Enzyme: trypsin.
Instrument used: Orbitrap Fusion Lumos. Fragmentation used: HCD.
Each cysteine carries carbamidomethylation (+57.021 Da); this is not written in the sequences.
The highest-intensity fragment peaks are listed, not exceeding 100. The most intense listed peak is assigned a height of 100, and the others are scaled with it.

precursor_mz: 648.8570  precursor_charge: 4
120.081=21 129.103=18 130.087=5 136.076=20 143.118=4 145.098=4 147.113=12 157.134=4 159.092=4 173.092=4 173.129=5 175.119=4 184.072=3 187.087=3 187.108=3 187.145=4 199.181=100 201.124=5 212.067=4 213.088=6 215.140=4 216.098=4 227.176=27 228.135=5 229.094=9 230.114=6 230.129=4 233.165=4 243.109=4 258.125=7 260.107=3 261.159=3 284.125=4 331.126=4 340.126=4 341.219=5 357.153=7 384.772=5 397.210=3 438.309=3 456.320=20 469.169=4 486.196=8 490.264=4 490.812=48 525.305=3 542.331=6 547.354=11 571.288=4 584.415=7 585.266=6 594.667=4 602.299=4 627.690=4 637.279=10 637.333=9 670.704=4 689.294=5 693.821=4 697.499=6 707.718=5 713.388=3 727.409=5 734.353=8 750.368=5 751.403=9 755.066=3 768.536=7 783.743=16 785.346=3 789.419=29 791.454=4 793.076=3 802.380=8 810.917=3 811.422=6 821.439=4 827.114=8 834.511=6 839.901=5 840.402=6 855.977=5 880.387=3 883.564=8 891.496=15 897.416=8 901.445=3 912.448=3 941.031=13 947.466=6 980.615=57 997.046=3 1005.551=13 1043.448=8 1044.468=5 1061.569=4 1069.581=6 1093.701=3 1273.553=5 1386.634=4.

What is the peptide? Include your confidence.
IINNQEVAEKMNDLPDALKPLVK
Confidence in the match: confident

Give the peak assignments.
mz,ion
147.113,y1
456.320,y4
584.415,y5
697.499,y6
768.536,y7
384.772,y7++
883.564,y8
980.615,y9
490.812,y9++
1093.701,y10
547.354,y10++
727.409,y13++
791.454,y14++
855.977,y15++
891.496,y16++
594.667,y16+++
941.031,y17++
627.690,y17+++
1005.551,y18++
670.704,y18+++
1069.581,y19++
713.388,y19+++
751.403,y20+++
789.419,y21+++
827.114,y22+++
227.176,b2
341.219,b3
750.368,b13++
129.103,y1-H2O
130.087,y1-NH3
438.309,y4-H2O
997.046,y18-NH3++
199.181,a2
213.088,int(PD)
228.135,int(IN)
229.094,int(NN)
243.109,int(NQ)
284.125,int(PDA)
357.153,int(NNQ)
397.210,int(LPDA)
486.196,int(NNQE)
525.305,int(PDALK)

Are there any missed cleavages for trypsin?
Cleavage did not occur after K10; the total is 1.

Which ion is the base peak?
At m/z 199.181 the ion is a2, which denotes the first 2 residues (II), charge 1+, minus CO.

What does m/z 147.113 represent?
m/z 147.113 = y1; the last residue (K), charge 1+.